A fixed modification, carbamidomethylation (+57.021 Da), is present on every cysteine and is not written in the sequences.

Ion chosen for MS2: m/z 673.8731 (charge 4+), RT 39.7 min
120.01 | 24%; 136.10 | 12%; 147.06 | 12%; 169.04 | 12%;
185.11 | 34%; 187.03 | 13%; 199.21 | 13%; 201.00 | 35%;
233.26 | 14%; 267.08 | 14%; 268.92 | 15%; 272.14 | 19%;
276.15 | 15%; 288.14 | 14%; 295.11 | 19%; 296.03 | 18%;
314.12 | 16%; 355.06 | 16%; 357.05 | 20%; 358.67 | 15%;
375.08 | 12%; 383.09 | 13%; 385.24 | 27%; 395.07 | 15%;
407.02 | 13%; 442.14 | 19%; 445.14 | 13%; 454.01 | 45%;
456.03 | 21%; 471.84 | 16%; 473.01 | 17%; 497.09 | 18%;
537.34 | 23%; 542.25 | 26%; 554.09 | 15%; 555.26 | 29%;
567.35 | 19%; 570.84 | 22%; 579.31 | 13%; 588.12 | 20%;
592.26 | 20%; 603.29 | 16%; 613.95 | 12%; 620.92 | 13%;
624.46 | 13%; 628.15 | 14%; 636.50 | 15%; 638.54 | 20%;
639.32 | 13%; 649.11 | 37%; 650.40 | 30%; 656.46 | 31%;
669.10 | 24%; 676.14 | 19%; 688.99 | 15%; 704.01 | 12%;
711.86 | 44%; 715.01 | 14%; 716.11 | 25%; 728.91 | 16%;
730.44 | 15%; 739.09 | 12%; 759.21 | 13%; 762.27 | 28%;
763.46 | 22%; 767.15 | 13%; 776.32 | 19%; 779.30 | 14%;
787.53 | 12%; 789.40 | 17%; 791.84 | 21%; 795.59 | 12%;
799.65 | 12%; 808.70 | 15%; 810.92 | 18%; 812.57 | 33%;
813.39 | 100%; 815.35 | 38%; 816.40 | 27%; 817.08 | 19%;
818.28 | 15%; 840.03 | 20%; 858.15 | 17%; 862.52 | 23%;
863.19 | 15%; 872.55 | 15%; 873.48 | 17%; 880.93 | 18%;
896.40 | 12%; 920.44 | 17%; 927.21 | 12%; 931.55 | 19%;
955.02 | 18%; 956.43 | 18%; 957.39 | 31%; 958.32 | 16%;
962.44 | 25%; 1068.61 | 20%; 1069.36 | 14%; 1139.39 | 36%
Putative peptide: KIQDCAVAALAEALVALDVSVIHSAK
Estimated probability: 0.98
Molecular formula: C118H202N32O37S
Mass error: +0.1 ppm
Bonds covered: 11 of 25
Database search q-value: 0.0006
From protein: Telomere-associated protein RIF1 (Rif1, Q9XZ34)
Location: 76-101
Species: Drosophila melanogaster
Residues the ladder does not order: K1-A6, L10-A11, A13-V15, L17-D18, V19-V21, H23-A25
Fragment assignments: 147.06 -> y1, 358.67 -> b6^2, 442.14 -> y4, 555.26 -> y5, 711.86 -> y14^2, 776.32 -> y15^2, 813.39 -> b16^2, 815.35 -> b7, 927.21 -> b18^2, 957.39 -> b9, 958.32 -> b9 isotope, 1068.61 -> y10, 1139.39 -> y11

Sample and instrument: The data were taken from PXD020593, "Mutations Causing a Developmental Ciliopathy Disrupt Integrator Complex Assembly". Organisms in this study: Drosophila melanogaster and Homo sapiens. Conditions of this sample: strain: S2. The digestion used trypsin. The instrument used was Orbitrap Fusion. MS2 resolution: low (0.5 m/z tolerance).